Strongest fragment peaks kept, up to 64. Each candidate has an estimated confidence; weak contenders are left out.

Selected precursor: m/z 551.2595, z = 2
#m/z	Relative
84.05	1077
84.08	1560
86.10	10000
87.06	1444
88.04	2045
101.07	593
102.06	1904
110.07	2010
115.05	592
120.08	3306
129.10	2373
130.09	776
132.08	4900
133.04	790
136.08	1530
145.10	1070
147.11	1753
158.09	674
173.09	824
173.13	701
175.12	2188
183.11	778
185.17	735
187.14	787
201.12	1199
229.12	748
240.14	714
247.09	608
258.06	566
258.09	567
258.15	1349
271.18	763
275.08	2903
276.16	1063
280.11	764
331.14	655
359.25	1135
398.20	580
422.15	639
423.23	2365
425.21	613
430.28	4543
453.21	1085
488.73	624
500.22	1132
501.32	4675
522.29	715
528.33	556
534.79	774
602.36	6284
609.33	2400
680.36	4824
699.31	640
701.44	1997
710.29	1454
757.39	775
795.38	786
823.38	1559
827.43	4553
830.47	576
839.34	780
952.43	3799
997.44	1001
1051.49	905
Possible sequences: {"NC[Carbamidomethyl]FASVFEK": "99%"}
Mods: carbamidomethylation on C2 | Calculated mass: 1100.4961 Da | Error: +7.6 ppm | Matched intensity: 34% | Bonds covered: 7 of 8 | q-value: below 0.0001 | Observed mass: 1100.504 Da
Fragment annotation: {"147.11": "y1+ +K", "276.16": "y2+ +E", "423.23": "y3+ +F", "522.29": "y4+ +V", "609.33": "y5+ +S", "680.36": "y6+ +A", "827.43": "y7+ +F", "275.08": "b2+ +NC[Carbamidomethyl]", "422.15": "b3+ +F", "129.10": "y1-H2O+", "130.09": "y1-NH3+", "258.15": "y2-H2O+", "258.06": "b2-NH3+", "87.06": "a1+", "247.09": "a2+", "84.05": "immonium E-H2O", "84.08": "immonium K-NH3", "102.06": "immonium E", "120.08": "immonium F", "133.04": "immonium C(cam)"}

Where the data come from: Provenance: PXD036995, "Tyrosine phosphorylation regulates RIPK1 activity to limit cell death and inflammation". The sample is from Homo sapiens. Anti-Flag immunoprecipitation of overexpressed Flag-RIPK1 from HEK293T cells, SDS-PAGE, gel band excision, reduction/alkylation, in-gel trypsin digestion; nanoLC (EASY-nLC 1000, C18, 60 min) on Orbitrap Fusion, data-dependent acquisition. The proteins had been digested by trypsin. Recorded with HCD fragmentation (instrument: Orbitrap Fusion).